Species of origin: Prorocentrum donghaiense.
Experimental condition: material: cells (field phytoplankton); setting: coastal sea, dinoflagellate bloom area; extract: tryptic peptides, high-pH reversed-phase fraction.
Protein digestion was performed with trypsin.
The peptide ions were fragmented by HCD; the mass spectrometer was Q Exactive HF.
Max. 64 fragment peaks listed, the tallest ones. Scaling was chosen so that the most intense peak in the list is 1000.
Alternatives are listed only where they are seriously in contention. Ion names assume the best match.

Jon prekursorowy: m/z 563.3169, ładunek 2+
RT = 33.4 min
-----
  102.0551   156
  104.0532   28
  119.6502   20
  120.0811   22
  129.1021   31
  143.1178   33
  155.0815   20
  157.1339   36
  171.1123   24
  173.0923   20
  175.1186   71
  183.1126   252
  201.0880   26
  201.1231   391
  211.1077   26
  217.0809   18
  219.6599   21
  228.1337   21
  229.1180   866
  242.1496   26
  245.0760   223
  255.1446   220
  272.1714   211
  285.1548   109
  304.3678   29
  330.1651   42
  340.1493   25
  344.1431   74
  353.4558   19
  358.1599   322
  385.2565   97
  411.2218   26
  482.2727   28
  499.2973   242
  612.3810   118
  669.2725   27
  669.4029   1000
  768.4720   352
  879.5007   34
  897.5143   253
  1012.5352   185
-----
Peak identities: 102.06 = immonium E, 143.12 = internal GI-CO, 171.11 = internal GI, 175.12 = y1, 201.12 = a2, 211.11 = b2-H2O, 217.08 = internal DE-CO, 228.13 = internal IN, 229.12 = b2, 245.08 = internal DE, 255.14 = y2-NH3, 272.17 = y2, 285.15 = internal GIN, 330.17 = a3, 340.15 = b3-H2O, 344.14 = internal DEV, 358.16 = b3, 385.26 = y3, 482.27 = y4-NH3, 499.30 = y4, 612.38 = y5, 669.40 = y6, 768.47 = y7, 879.50 = y8-H2O, 897.51 = y8, 1012.54 = y9
Best match: LDEVGINLPR (99%)
Calculated mass: 1124.6190 Da | Precursor mass error: +0.2 ppm | Protein: Adenylyl-sulfate kinase (PCOR1329_LOCUS29596, A0ABN9SHM9) | Residues: 225-234 | Observed mass: 1124.619 Da | Order taken from the database: none